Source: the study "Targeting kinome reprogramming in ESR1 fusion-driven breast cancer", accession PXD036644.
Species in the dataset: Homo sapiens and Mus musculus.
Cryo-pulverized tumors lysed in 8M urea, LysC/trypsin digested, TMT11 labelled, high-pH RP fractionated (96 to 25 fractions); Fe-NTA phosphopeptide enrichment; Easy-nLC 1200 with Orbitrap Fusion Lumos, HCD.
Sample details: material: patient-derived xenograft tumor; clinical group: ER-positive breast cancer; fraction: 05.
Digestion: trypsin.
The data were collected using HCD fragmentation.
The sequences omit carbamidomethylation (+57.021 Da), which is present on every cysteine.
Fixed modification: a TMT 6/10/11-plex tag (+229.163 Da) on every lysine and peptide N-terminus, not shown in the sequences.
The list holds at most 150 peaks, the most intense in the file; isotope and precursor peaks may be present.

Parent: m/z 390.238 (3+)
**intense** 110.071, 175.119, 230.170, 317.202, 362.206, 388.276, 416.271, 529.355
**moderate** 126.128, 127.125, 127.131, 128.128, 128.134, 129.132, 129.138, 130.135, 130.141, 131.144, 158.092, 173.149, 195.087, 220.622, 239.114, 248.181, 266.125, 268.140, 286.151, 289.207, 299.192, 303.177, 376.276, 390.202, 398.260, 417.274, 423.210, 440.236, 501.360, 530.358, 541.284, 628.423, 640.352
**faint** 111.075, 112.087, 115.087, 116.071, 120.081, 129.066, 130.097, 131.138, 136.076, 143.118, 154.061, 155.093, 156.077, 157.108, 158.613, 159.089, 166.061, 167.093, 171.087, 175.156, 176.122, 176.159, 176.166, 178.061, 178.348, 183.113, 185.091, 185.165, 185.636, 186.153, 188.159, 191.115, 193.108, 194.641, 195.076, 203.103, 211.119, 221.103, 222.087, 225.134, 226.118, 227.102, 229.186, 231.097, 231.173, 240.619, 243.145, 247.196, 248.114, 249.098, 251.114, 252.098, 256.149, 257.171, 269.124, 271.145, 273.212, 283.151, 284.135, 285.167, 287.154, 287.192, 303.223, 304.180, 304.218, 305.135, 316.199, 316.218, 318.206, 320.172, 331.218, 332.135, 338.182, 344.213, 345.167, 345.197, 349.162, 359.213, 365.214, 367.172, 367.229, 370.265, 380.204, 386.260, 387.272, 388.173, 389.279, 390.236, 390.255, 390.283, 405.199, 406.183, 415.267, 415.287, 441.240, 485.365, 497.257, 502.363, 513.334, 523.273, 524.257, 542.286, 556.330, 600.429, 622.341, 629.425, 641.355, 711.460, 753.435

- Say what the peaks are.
  416.271	b2
317.202	b1
529.355	b3
230.170	intact tag
388.276	a2
175.119	y1
110.071	immonium H
541.284	y4
303.177	y2
440.236	y3
239.114	int TH
128.128	tag reporter
128.134	tag reporter
286.151	y2-17
220.622	y3^2+
127.131	tag reporter
129.138	tag reporter
501.360	a3
129.132	tag reporter
130.135	tag reporter
131.144	tag reporter
127.125	tag reporter
130.141	tag reporter
126.128	tag reporter
289.207	a1
417.274	b2 isotope
398.260	b2-18
640.352	y5
266.125	int HQ
423.210	y3-17
158.092	y1-17
628.423	b4
530.358	b3 isotope
221.103	int TH-18
367.172	int THQ
524.257	y4-17
542.286	y4 isotope
318.206	b1 isotope
131.138	tag reporter
112.087	immonium R-17
389.279	a2 isotope
523.273	y4-18
390.236	precursor^3+
285.167	y2-18
211.119	int TH-28
231.173	intact tag isotope
271.145	y4^2+
441.240	y3 isotope
157.108	y1-18
753.435	y6
600.429	a4
338.182	int VTH
320.172	int VTH-18
622.341	y5-18
176.122	y1 isotope
349.162	int THQ-18
502.363	a3 isotope
304.180	y2 isotope
641.355	y5 isotope
111.075	immonium H isotope
711.460	b5-18
287.154	y2-17 isotope
629.425	b4 isotope

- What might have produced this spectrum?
  SVLVTHQR [98%]

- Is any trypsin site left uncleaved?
  None were missed.

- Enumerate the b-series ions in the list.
  b1, b2, b3 and b4.

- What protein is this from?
  Zinc finger protein 684 (ZNF684, Q5T5D7, Homo sapiens), residues 312 to 319 (other genes whose proteins hold it: 3).